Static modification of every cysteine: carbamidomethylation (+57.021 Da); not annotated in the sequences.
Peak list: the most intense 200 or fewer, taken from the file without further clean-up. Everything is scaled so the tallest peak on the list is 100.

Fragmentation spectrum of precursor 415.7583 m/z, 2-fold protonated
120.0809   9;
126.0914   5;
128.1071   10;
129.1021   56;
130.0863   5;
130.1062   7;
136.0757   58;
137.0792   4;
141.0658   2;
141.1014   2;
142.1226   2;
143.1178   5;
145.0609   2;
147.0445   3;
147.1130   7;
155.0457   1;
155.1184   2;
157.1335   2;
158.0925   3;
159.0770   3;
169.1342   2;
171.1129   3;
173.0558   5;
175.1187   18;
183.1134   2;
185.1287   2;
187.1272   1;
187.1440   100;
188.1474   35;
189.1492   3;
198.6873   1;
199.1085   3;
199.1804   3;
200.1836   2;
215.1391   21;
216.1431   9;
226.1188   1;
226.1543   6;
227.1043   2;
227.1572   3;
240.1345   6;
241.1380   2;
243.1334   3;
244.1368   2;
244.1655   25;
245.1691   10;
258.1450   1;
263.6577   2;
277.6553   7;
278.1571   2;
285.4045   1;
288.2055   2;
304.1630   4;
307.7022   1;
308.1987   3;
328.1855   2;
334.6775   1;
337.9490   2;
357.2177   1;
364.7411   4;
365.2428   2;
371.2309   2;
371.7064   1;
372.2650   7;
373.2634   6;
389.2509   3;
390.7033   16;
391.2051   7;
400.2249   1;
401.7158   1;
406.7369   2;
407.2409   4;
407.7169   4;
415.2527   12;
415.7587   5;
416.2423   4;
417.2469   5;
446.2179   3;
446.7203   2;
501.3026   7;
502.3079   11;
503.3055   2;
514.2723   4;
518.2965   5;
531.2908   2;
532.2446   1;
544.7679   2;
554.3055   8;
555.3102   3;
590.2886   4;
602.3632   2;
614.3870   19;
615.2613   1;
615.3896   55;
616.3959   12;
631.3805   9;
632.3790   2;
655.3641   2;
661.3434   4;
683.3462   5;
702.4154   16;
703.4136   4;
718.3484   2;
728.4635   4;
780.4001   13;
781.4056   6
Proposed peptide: KALETLR (about even) or KAIETLR (about even)
These differ only by I and L, which have the same mass.
Precursor neutral mass: 829.502 Da
Assignments under the best match: 158.0925: y1-NH3, 175.1187: y1, 183.1134: b2-NH3, 288.2055: y2, 389.2509: y3, 407.2409: precursor-NH3^2+, 415.7587: precursor^2+, 518.2965: y4, 631.3805: y5, 632.3790: y5 isotope, 702.4154: y6, 703.4136: y6 isotope

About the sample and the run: The sample was taken from Homo sapiens. Recorded for this sample: strain: A431; treatment: BH3-mimetic cocktail (ABT-737 plus S63845); dose: 2.5 µM ABT-737, 0.5 µM S63845. The protease here was trypsin. Peptides were fragmented with HCD and the spectra were recorded on Orbitrap Eclipse.